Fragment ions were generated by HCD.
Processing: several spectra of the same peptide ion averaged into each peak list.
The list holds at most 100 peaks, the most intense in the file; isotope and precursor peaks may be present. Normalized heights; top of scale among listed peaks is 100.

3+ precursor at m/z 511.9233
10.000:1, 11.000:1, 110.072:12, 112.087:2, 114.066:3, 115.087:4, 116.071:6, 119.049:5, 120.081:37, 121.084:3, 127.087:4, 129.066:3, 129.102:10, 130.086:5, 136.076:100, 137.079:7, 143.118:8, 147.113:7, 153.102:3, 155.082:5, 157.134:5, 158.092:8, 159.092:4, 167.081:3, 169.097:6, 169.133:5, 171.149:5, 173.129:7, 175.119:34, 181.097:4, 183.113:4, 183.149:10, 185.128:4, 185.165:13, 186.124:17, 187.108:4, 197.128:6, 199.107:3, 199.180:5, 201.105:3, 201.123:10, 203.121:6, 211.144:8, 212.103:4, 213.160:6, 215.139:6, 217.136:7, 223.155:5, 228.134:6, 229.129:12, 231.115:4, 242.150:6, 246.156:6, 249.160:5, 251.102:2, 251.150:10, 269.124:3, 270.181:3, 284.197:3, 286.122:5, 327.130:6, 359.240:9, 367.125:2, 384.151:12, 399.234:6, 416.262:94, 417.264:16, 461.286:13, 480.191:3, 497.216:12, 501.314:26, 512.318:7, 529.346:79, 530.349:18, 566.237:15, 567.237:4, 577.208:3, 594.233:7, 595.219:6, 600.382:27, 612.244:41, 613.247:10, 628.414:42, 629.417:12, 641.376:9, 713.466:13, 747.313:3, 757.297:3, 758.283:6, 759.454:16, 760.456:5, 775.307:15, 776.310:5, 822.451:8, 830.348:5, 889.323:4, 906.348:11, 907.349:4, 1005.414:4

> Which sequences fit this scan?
{"PMGPNDYMVIGLAR": "99%"}

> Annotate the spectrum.
immonium R-NH3 = 112.087 | internal-GP-CO = 127.087 | immonium Y = 136.076 | immonium Y iso1 = 137.079 | internal-GP = 155.082 | internal-LA-CO = 157.134 | y1-NH3 = 158.092 | y1 = 175.119 | internal-LA = 185.128 | internal-VI-CO = 185.165 | a2 = 201.105 | internal-MV-CO = 203.121 | internal-PN = 212.103 | internal-VI = 213.160 | y2-NH3 = 229.129 | internal-MV = 231.115 | internal-GLA = 242.150 | y2 = 246.156 | internal-GPN = 269.124 | internal-VIG = 270.181 | internal-IGL = 284.197 | b3 = 286.122 | internal-PND = 327.130 | y3 = 359.240 | internal-GPND = 384.151 | y4-NH3 = 399.234 | y4 = 416.262 | y4 iso1 = 417.264 | b5-NH3 = 480.191 | b5 = 497.216 | y5 = 529.346 | y5 iso1 = 530.349 | b6-H2O = 594.233 | b6-NH3 = 595.219 | b6 = 612.244 | b6 iso1 = 613.247 | y6 = 628.414 | y6 iso1 = 629.417 | a7 = 747.313 | b7-H2O = 757.297 | b7-NH3 = 758.283 | y7 = 759.454 | y7 iso1 = 760.456 | b7 = 775.307 | b7 iso1 = 776.310 | b8-NH3 = 889.323 | b8 = 906.348 | b8 iso1 = 907.349 | b9 = 1005.414

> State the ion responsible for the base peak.
m/z 136.076 = immonium Y; the immonium ion of tyrosine.

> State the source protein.
PTS system mannose-specific EIIAB component (manX, P69797), residues 155 to 168.